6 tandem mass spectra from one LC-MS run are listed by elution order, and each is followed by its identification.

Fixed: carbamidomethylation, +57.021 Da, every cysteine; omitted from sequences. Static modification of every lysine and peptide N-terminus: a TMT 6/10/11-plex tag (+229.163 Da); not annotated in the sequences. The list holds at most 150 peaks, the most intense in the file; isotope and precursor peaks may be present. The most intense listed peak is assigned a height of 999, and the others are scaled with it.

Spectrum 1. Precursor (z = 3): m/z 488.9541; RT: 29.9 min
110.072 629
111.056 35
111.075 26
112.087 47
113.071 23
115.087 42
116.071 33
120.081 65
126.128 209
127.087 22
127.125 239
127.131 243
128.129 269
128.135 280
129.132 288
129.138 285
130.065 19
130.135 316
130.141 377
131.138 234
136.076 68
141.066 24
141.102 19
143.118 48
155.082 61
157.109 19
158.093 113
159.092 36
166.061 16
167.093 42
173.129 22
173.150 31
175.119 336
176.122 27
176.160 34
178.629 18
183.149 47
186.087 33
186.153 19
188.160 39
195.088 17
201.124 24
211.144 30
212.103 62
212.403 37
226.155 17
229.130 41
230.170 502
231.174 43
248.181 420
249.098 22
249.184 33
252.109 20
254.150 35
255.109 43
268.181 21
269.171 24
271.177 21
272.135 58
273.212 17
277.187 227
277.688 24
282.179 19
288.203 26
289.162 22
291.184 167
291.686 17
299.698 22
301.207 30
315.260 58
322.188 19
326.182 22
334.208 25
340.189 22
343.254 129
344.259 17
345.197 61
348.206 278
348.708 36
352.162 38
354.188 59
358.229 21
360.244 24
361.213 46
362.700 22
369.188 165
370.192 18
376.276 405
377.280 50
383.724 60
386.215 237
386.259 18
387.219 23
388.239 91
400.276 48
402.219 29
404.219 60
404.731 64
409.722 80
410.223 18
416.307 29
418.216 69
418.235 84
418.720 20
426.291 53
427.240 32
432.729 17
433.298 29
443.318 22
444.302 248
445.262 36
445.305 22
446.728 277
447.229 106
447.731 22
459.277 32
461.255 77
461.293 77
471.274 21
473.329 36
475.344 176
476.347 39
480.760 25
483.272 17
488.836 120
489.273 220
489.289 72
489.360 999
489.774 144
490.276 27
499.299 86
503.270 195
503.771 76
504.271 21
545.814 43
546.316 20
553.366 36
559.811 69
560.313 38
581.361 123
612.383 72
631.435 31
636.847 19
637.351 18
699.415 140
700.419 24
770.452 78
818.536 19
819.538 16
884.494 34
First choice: LTHNASLIPNR
Estimated probability: 0.99
Modifications: only the fixed ones
Theoretical neutral mass: 1463.8412 Da
What each peak is:
  110.072 immonium H
  111.075 immonium H isotope
  112.087 immonium R-NH3
  126.128 reporter
  127.125 reporter
  127.131 reporter
  128.129 reporter
  128.135 reporter
  129.132 reporter
  129.138 reporter
  130.135 reporter
  130.141 reporter
  131.138 reporter
  157.109 y1-H2O
  158.093 y1-NH3
  173.129 SL-CO internal
  175.119 y1
  176.122 y1 isotope
  183.149 IP-CO internal
  186.087 NA internal
  201.124 SL internal
  211.144 IP internal
  212.103 PN internal
  230.170 cleaved tag
  231.174 cleaved tag isotope
  252.109 HN internal
  272.135 y2-NH3
  282.179 b3-H2O(2+)
  289.162 y2
  291.184 b3(2+)
  291.686 b3(2+) isotope
  315.260 a1
  343.254 b1
  344.259 b1 isotope
  348.206 b4(2+)
  348.708 b4(2+) isotope
  369.188 y3-NH3
  370.192 y3-NH3 isotope
  383.724 b5(2+)
  386.215 y3
  387.219 y3 isotope
  416.307 a2
  418.235 b6-H2O(2+)
  426.291 b2-H2O
  427.240 b6(2+)
  444.302 b2
  445.305 b2 isotope
  499.299 y4
  553.366 a3
  581.361 b3
  612.383 y5
  699.415 y6
  700.419 y6 isotope
  770.452 y7
  884.494 y8

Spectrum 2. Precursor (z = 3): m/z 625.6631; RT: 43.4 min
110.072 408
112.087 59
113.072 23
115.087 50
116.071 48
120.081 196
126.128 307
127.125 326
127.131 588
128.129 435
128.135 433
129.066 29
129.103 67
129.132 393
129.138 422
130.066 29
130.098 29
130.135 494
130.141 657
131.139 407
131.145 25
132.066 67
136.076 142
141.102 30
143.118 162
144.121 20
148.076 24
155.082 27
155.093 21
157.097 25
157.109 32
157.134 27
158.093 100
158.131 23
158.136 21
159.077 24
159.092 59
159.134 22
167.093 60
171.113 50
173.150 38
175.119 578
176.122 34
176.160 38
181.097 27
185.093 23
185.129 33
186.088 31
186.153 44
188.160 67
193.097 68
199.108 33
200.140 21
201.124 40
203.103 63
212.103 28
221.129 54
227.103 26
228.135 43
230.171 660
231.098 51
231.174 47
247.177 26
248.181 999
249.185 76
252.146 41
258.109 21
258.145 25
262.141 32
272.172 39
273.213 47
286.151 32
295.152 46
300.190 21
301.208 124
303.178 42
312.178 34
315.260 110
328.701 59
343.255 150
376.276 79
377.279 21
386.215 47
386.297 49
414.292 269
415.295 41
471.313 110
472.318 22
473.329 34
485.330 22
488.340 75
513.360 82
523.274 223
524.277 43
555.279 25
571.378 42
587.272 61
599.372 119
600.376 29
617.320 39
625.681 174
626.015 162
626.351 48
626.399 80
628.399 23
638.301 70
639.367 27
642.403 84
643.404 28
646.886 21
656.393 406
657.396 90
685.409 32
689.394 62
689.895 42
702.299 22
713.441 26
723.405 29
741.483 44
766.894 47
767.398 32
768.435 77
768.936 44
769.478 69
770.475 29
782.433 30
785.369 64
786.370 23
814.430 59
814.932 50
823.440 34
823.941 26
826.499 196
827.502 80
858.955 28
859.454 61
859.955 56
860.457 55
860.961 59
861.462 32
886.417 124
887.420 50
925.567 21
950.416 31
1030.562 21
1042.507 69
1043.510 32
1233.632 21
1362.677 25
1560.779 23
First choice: AIGQGLGVTFDHM(ox)QR
Estimated probability: 0.98
Modifications: oxidation on M13
Theoretical neutral mass: 1873.9672 Da
From protein: NAD(P)H-quinone oxidoreductase subunit I (ndhI, Q31NJ5)
What each peak is:
  110.072 immonium H
  112.087 immonium R-NH3
  120.081 immonium F
  126.128 reporter
  127.125 reporter
  127.131 reporter
  128.129 reporter
  128.135 reporter
  129.132 reporter
  129.138 reporter
  130.135 reporter
  130.141 reporter
  131.139 reporter
  131.145 reporter
  157.109 y1-H2O
  158.093 y1-NH3
  175.119 y1
  176.122 y1 isotope
  228.135 GLG internal
  230.171 cleaved tag
  231.174 cleaved tag isotope
  258.145 GVT internal
  273.213 a1
  286.151 y2-NH3
  301.208 b1
  303.178 y2
  386.215 y3-CH4SO
  386.297 a2
  414.292 b2
  415.295 b2 isotope
  471.313 b3
  472.318 b3 isotope
  523.274 y4-CH4SO
  524.277 y4-CH4SO isotope
  571.378 a4
  587.272 y4
  599.372 b4
  600.376 b4 isotope
  628.399 a5
  638.301 y5-CH4SO
  639.367 b5-NH3
  656.393 b5
  657.396 b5 isotope
  702.299 y5
  741.483 a6
  769.478 b6
  770.475 b6 isotope
  785.369 y6-CH4SO
  786.370 y6-CH4SO isotope
  826.499 b7
  827.502 b7 isotope
  886.417 y7-CH4SO
  887.420 y7-CH4SO isotope
  925.567 b8
  950.416 y7
  1042.507 y9-CH4SO
  1043.510 y9-CH4SO isotope

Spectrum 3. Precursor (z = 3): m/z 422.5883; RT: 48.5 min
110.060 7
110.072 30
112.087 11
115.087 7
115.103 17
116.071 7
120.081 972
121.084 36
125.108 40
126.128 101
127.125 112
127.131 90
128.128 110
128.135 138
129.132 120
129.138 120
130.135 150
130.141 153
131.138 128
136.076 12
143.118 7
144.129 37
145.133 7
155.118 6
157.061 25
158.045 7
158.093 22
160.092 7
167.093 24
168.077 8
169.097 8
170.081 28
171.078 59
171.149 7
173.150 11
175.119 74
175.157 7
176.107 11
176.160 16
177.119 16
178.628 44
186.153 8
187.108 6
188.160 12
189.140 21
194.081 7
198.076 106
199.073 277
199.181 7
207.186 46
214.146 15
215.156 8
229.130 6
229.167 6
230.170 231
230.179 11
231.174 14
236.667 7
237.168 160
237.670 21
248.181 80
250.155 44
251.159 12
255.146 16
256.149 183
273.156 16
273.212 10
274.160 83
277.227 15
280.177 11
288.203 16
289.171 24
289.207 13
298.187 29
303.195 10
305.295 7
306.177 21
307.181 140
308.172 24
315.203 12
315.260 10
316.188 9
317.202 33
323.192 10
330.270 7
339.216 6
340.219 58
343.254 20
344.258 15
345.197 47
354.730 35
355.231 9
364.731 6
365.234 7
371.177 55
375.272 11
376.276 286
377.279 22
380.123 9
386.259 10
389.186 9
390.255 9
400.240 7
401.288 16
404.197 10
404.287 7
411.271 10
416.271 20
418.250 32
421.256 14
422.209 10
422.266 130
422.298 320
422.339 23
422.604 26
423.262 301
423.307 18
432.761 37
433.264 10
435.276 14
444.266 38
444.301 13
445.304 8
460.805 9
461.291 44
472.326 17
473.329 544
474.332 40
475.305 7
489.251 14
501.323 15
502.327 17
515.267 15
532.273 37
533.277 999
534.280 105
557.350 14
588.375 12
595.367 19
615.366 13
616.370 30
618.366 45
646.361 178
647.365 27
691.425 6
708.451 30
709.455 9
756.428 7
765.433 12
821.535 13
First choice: STDIFPK
Estimated probability: 0.99
Modifications: only the fixed ones
Theoretical neutral mass: 1264.7433 Da
From protein: Photosystem II extrinsic protein V (psbV, Q31LM9)
What each peak is:
  120.081 immonium F
  121.084 immonium F isotope
  126.128 reporter
  127.125 reporter
  127.131 reporter
  128.128 reporter
  128.135 reporter
  129.132 reporter
  129.138 reporter
  130.135 reporter
  130.141 reporter
  131.138 reporter
  230.170 cleaved tag
  231.174 cleaved tag isotope
  237.168 y2(2+)
  237.670 y2(2+) isotope
  317.202 b1
  376.276 y1
  377.279 y1 isotope
  390.255 a2
  400.240 b2-H2O
  418.250 b2
  473.329 y2
  474.332 y2 isotope
  515.267 b3-H2O
  533.277 b3
  534.280 b3 isotope
  618.366 a4
  646.361 b4
  647.365 b4 isotope

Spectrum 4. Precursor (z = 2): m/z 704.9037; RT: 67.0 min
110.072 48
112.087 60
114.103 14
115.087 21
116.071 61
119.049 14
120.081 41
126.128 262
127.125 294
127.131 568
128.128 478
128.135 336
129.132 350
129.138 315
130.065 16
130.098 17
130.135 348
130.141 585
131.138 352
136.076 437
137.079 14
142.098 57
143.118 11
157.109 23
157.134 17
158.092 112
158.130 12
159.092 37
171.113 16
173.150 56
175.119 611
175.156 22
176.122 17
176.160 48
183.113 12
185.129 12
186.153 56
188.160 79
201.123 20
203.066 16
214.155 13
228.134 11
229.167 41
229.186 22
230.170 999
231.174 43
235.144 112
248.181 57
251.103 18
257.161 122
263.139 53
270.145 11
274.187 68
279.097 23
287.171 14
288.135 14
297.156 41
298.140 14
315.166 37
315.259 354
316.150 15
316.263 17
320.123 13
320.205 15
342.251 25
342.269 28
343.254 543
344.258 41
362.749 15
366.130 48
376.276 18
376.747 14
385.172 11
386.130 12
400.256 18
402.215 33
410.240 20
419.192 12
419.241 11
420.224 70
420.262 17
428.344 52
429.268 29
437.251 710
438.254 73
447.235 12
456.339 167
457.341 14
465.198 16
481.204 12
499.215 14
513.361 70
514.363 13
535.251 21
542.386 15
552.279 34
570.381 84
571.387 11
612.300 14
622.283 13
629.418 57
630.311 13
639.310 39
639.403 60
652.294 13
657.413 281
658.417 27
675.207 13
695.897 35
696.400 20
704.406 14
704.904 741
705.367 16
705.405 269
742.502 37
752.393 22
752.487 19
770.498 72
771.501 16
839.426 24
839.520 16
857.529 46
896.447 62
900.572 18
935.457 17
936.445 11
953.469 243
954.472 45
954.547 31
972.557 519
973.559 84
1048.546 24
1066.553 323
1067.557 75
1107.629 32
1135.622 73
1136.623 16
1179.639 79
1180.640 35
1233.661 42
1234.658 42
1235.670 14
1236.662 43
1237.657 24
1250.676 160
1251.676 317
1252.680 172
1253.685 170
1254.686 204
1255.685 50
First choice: LLGGSISDYVR
Estimated probability: 0.99
Modifications: only the fixed ones
Theoretical neutral mass: 1407.7925 Da
What each peak is:
  112.087 immonium R-NH3
  126.128 reporter
  127.125 reporter
  127.131 reporter
  128.128 reporter
  128.135 reporter
  129.132 reporter
  129.138 reporter
  130.135 reporter
  130.141 reporter
  131.138 reporter
  136.076 immonium Y
  137.079 immonium Y isotope
  143.118 LG-CO internal
  157.109 y1-H2O
  158.092 y1-NH3
  171.113 LG internal
  175.119 y1
  176.122 y1 isotope
  183.113 SI-H2O internal
  201.123 SI internal
  203.066 SD internal
  228.134 LGG internal
  230.170 cleaved tag
  231.174 cleaved tag isotope
  235.144 YV-CO internal
  251.103 DY-CO internal
  257.161 y2-NH3
  263.139 YV internal
  274.187 y2
  279.097 DY internal
  298.140 ISD-H2O internal
  315.166 LGGS internal
  315.259 a1
  316.150 ISD internal
  316.263 a1 isotope
  343.254 b1
  344.258 b1 isotope
  366.130 SDY internal
  419.241 y3-H2O
  428.344 a2
  437.251 y3
  438.254 y3 isotope
  456.339 b2
  457.341 b2 isotope
  465.198 SDYV internal
  513.361 b3
  514.363 b3 isotope
  535.251 y4-NH3
  542.386 a4
  552.279 y4
  570.381 b4
  571.387 b4 isotope
  622.283 y5-NH3
  629.418 a5
  639.310 y5
  639.403 b5-H2O
  657.413 b5
  658.417 b5 isotope
  695.897 precursor-H2O(2+)
  696.400 precursor-H2O(2+) isotope
  704.904 precursor(2+)
  705.405 precursor(2+) isotope
  742.502 a6
  752.393 y6
  752.487 b6-H2O
  770.498 b6
  771.501 b6 isotope
  839.426 y7
  839.520 b7-H2O
  857.529 b7
  896.447 y8
  935.457 y9-H2O
  936.445 y9-NH3
  953.469 y9
  954.472 y9 isotope
  954.547 b8-H2O
  972.557 b8
  973.559 b8 isotope
  1048.546 y10-H2O
  1066.553 y10
  1067.557 y10 isotope
  1107.629 a9
  1135.622 b9
  1136.623 b9 isotope

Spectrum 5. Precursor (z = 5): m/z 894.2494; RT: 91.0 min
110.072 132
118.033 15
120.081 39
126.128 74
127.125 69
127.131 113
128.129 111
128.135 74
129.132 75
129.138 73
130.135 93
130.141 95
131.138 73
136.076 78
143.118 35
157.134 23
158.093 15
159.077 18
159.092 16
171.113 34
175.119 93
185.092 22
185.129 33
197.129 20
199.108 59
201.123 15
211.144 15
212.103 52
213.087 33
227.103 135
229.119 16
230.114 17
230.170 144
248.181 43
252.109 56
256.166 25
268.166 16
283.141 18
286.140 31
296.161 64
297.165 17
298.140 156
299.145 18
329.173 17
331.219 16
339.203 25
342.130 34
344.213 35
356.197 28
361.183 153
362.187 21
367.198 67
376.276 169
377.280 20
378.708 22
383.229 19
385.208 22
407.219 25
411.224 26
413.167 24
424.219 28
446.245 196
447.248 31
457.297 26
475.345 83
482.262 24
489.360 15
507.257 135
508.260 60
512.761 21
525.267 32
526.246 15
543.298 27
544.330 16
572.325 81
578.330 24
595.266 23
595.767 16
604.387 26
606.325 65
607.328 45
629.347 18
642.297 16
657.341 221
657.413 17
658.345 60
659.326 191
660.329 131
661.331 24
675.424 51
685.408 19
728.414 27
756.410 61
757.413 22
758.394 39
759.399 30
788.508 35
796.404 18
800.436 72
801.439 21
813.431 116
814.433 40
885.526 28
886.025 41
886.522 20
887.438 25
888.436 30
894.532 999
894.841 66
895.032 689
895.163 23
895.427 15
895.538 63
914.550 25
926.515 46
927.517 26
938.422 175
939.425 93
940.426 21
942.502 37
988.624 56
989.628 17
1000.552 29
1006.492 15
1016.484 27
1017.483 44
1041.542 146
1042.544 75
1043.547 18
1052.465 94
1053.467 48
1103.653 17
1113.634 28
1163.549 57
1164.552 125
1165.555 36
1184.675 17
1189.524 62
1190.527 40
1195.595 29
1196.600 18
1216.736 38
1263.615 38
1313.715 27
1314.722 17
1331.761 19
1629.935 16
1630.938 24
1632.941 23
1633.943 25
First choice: TDPNVGLDPEALALATPPRDSVESLVDYLHNPTTYDGER
Estimated probability: 0.90
Modifications: only the fixed ones
Theoretical neutral mass: 4466.2081 Da
From protein: Photosystem II extrinsic protein V (psbV, Q31LM9)
What each peak is:
  110.072 immonium H
  126.128 reporter
  127.125 reporter
  127.131 reporter
  128.129 reporter
  128.135 reporter
  129.132 reporter
  129.138 reporter
  130.135 reporter
  130.141 reporter
  131.138 reporter
  136.076 immonium Y
  158.093 y1-NH3
  175.119 y1
  230.170 cleaved tag
  256.166 ALA internal
  286.140 GLD internal
  296.161 TPP internal
  297.165 TPP internal isotope
  298.140 PEA internal
  299.145 PEA internal isotope
  331.219 b1
  342.130 DPE internal
  361.183 y3
  362.187 y3 isotope
  367.198 ATPP internal
  383.229 LATP internal
  385.208 VGLD internal
  411.224 PEAL internal
  413.167 DPEA internal
  446.245 b2
  447.248 b2 isotope
  482.262 PEALA internal
  543.298 b3
  595.266 y10(2+)
  595.767 y10(2+) isotope
  629.347 a4
  657.341 b4
  658.345 b4 isotope
  728.414 a5
  756.410 b5
  757.413 b5 isotope
  796.404 b6-NH3
  813.431 b6
  814.433 b6 isotope
  926.515 b7
  927.517 b7 isotope
  938.422 y8
  939.425 y8 isotope
  940.426 y8 2nd isotope
  1041.542 b8
  1042.544 b8 isotope
  1043.547 b8 2nd isotope
  1052.465 y9
  1053.467 y9 isotope
  1189.524 y10
  1190.527 y10 isotope
Looks chimeric with: NLDLDSIIAEVK, charge 2, m/z 894.53; its peaks: y1 376.276, b2 457.297, y2 475.345, b3 572.325, y3 604.387, y4 675.424, b4 685.408, y5 788.508, b5 800.436, y7 988.624, b7 1000.552, y8 1103.653, b8 1113.634, b9 1184.675, y9 1216.736, b10 1313.715, y10 1331.761

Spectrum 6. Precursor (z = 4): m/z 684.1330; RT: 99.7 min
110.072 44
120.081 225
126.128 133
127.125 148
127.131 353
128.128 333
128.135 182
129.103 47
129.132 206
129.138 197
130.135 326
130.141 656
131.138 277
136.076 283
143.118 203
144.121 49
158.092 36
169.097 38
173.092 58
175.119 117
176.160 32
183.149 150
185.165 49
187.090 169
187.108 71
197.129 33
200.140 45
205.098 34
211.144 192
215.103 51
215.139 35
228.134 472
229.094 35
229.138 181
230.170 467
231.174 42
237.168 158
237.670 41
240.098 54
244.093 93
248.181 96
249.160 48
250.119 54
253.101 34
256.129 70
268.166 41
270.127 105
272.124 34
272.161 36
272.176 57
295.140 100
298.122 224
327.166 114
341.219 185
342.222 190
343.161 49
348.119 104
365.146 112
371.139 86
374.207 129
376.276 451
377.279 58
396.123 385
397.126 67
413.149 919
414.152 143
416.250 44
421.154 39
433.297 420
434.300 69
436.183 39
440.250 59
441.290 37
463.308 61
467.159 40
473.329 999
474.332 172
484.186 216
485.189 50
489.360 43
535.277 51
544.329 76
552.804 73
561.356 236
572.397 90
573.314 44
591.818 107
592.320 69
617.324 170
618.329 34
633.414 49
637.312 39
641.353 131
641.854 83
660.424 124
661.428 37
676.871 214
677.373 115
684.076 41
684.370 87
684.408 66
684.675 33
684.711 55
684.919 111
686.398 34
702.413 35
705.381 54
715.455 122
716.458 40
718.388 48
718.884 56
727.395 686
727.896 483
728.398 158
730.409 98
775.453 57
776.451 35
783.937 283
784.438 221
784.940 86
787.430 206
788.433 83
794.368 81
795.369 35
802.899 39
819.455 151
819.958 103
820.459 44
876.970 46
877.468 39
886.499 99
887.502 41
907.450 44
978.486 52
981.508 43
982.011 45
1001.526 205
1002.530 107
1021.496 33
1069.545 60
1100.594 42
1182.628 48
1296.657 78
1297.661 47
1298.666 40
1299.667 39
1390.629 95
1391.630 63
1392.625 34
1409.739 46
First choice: WSNLGVDVENNFAPLYIVPK
Estimated probability: 0.99
Modifications: only the fixed ones
Theoretical neutral mass: 2732.4943 Da
From protein: DNA topoisomerase 1 (topA, P34185)
What each peak is:
  120.081 immonium F
  126.128 reporter
  127.125 reporter
  127.131 reporter
  128.128 reporter
  128.135 reporter
  129.132 reporter
  129.138 reporter
  130.135 reporter
  130.141 reporter
  131.138 reporter
  136.076 immonium Y
  230.170 cleaved tag
  231.174 cleaved tag isotope
  237.168 y2(2+)
  237.670 y2(2+) isotope
  272.124 GVD internal
  343.161 VEN internal
  374.207 PLY internal
  376.276 y1
  377.279 y1 isotope
  416.250 b1
  473.329 y2
  474.332 y2 isotope
  572.397 y3
  617.324 b3
  618.329 b3 isotope
  702.413 a4
  730.409 b4
  787.430 b5
  788.433 b5 isotope
  886.499 b6
  887.502 b6 isotope
  1001.526 b7
  1002.530 b7 isotope
  1100.594 b8

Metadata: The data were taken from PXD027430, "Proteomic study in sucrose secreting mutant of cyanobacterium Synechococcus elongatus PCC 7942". organism=Synechococcus elongatus PCC 7942 = FACHB-805. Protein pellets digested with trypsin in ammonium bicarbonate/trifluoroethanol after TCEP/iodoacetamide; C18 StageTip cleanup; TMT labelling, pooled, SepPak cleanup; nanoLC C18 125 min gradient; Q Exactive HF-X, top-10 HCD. The sample: strain: PCC 7942. The sample was digested using trypsin.